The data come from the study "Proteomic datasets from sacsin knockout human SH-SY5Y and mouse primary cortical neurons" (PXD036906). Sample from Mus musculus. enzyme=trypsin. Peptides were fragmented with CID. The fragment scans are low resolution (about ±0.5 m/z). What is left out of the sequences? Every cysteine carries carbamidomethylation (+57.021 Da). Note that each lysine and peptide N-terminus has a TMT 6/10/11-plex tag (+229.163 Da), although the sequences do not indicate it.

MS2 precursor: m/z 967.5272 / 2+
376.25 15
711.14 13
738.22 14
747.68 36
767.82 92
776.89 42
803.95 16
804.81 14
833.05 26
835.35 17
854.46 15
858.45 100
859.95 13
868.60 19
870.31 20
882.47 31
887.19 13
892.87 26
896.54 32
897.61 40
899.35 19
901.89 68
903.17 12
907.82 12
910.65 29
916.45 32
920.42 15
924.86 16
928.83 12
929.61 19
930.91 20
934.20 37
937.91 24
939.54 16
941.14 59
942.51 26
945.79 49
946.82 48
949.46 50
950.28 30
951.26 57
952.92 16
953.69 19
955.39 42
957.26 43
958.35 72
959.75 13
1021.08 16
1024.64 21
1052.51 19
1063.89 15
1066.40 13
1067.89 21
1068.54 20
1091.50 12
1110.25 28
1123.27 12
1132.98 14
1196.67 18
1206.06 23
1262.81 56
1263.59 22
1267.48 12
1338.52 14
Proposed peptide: VGVFSYGSGLAATLYSL
Posterior probability: 65%
Peak assignments: y7 = 738.22 | a6 = 854.46 | b6 = 882.47 | b7 = 939.54 | precursor-H2O^2 = 958.35 | y11 = 1052.51 | b10 = 1196.67